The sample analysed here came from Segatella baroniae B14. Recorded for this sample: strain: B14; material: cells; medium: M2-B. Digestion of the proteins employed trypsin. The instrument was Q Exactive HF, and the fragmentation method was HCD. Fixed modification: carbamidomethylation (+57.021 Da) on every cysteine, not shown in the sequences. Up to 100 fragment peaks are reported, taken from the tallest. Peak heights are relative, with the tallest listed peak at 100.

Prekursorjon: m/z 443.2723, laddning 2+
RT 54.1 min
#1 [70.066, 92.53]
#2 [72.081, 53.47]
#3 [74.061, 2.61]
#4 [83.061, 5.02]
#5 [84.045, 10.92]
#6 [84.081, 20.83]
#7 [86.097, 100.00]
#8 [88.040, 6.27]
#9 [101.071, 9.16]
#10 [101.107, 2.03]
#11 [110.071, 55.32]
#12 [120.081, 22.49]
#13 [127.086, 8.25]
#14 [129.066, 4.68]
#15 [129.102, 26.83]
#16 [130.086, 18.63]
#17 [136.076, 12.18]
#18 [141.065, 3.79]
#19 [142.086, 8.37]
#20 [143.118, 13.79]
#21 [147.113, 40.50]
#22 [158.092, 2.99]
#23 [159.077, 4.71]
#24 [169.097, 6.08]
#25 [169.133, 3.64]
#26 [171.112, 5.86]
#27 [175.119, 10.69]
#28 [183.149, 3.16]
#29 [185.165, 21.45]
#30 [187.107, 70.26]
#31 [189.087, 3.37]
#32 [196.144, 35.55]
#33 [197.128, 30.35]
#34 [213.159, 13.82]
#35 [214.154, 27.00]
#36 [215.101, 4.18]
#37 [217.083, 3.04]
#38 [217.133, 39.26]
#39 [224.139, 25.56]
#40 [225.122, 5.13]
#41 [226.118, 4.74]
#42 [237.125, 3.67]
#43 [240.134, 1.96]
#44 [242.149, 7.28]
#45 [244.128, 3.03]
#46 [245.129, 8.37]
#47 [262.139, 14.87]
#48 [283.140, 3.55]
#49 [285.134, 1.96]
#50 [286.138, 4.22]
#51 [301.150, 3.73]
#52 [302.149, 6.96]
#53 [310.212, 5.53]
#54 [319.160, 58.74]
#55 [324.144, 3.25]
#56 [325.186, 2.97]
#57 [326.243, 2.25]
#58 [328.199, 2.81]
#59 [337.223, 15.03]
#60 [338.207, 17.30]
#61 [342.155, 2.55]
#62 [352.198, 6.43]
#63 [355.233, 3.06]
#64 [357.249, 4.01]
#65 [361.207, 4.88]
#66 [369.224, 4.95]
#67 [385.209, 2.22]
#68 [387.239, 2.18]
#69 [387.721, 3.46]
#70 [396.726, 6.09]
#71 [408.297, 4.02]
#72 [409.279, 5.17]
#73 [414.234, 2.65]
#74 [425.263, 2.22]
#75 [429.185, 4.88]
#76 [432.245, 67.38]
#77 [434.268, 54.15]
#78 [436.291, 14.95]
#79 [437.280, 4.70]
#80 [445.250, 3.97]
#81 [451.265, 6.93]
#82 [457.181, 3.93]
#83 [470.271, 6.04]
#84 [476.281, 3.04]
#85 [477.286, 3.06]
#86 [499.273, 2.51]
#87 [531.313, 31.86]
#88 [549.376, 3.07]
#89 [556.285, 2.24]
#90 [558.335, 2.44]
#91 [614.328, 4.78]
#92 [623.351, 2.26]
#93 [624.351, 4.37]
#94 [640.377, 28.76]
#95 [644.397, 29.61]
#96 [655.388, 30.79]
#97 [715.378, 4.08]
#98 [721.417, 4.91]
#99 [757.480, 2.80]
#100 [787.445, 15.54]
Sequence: QLLVIGDK - 99%
Chemical formula: C40H72N10O12; Calculated monoisotopic mass: 884.5331 Da; Mass error: -3.5 ppm; Bonds covered: 7 of 7; Organism: Segatella baroniae
Explained peaks:
- 147.11: y1 +K
- 262.14: y2 +D
- 319.16: y3 +G
- 432.25: y4 +I
- 531.31: y5 +V
- 644.40: y6 +L
- 757.48: y7 +L
- 242.15: b2 +QL
- 355.23: b3 +L
- 129.10: y1-H2O
- 130.09: y1-NH3
- 244.13: y2-H2O
- 301.15: y3-H2O
- 414.23: y4-H2O
- 224.14: b2-H2O
- 225.12: b2-NH3
- 337.22: b3-H2O
- 338.21: b3-NH3
- 436.29: b4-H2O
- 549.38: b5-H2O
- 721.42: b7-H2O
- 101.07: a1
- 214.15: a2
- 434.27: precursor-H2O++
- 143.12: IG-CO internal
- 171.11: IG internal
- 185.17: LV-CO internal
- 213.16: LV internal
- 286.14: IGD internal
- 326.24: LLV internal
- 385.21: VIGD internal
- 72.08: immonium V
- 84.05: immonium Q-NH3
- 84.08: immonium K-NH3
- 86.10: immonium L/I
- 88.04: immonium D
- 101.11: immonium K